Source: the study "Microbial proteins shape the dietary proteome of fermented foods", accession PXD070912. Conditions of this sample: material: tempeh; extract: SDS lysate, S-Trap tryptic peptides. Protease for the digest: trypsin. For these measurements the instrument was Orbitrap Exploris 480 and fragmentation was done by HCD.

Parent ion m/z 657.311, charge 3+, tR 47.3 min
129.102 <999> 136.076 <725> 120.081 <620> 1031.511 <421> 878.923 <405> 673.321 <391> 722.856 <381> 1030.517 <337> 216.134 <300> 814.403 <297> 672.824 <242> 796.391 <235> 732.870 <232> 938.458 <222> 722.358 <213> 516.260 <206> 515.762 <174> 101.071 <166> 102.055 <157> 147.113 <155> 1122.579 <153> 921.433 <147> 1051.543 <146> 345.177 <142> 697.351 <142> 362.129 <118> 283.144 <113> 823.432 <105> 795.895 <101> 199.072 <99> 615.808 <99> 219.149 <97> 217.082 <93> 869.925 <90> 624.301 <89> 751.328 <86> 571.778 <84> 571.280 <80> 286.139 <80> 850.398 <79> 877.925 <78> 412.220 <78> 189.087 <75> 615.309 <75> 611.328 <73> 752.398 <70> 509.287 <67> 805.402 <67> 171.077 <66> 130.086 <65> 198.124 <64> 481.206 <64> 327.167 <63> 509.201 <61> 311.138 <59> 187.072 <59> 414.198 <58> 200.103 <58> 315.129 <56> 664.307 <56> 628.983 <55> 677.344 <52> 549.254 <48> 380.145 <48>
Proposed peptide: ESYFVDAQPQQKEEGSK
Assignment confidence: very strong
Modified residues: none
Calculated monoisotopic mass: 1968.9065 Da
Explained intensity: 61%
Bond coverage: 10 of 16
Precursor neutral mass: 1968.911 Da
Marked peaks:
mz,ion
101.071,immonium Q
102.055,a1
120.081,immonium F
129.102,y1-H2O
130.086,y1-NH3
136.076,immonium Y
147.113,y1
189.087,a2
199.072,b2-H2O
216.134,y2-H2O
217.082,b2
286.139,int. VDA
315.129,int. DAQ
380.145,b3
414.198,int. VDAQ
509.201,b4-H2O
515.762,y9²⁺
516.260,y9²⁺+i
549.254,y5
571.280,y10-NH3²⁺
571.778,y10-NH3²⁺+i
615.309,y11²⁺
615.808,y11²⁺+i
664.307,y12-NH3²⁺
672.824,y12²⁺
673.321,y12²⁺+i
677.344,y6
722.358,y13²⁺
795.895,y14²⁺
805.402,y7
1030.517,y9
1031.511,y9+i